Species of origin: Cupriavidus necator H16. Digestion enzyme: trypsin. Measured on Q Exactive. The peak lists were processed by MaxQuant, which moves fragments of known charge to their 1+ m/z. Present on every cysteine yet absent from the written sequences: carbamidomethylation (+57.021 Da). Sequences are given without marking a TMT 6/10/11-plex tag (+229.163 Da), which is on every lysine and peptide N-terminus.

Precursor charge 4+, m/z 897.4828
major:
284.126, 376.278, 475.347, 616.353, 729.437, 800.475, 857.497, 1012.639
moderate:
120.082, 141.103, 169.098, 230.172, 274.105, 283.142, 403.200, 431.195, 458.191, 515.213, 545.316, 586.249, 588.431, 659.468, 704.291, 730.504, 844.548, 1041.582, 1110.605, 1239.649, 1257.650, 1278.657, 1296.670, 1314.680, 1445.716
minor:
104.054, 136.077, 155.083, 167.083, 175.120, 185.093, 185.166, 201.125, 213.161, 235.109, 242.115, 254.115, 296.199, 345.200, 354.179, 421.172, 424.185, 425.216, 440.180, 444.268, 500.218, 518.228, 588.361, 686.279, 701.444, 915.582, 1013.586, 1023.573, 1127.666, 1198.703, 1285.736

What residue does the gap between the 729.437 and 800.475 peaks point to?
The step is 71.038; alanine (A) has residue mass 71.037 and matches it.

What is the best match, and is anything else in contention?
DVTAIAGPSSEGMLVTLPADFSADPANAALVK
Assignment confidence: almost certain, 99%

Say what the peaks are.
376.278: y1 +K, 475.347: y2 +V, 588.431: y3 +L, 659.468: y4 +A, 730.504: y5 +A, 844.548: y6 +N, 915.582: y7 +A, 1012.639: y8 +P, 1127.666: y9 +D, 1198.703: y10 +A, 1285.736: y11 +S, 345.200: b1 +D, 444.268: b2 +V, 545.316: b3 +T, 616.353: b4 +A, 729.437: b5 +I, 800.475: b6 +A, 857.497: b7 +G, 1041.582: b9 +PS, 1257.650: b11 +SE, 1314.680: b12 +G, 1445.716: b13 +M, 1023.573: b9-H2O, 1110.605: b10-H2O, 1239.649: b11-H2O, 1296.670: b12-H2O, 588.361: a4, 701.444: a5, 1013.586: a9, 141.103: int(PA-CO), 155.083: int(GP), 167.083: int(PS-H2O), 169.098: int(PA), 185.093: int(PS), 185.166: int(LV-CO), 201.125: int(VT), 213.161: int(LV), 235.109: int(FS), 242.115: int(GPS), 274.105: int(SEG), 283.142: int(PAN), 284.126: int(PAD), 354.179: int(PANA), 421.172: int(ADFS), 425.216: int(PANAA), 431.195: int(EGML), 458.191: int(PSSEG), 518.228: int(PADFS), 104.054: immonium M, 120.082: immonium F, 230.172: intact tag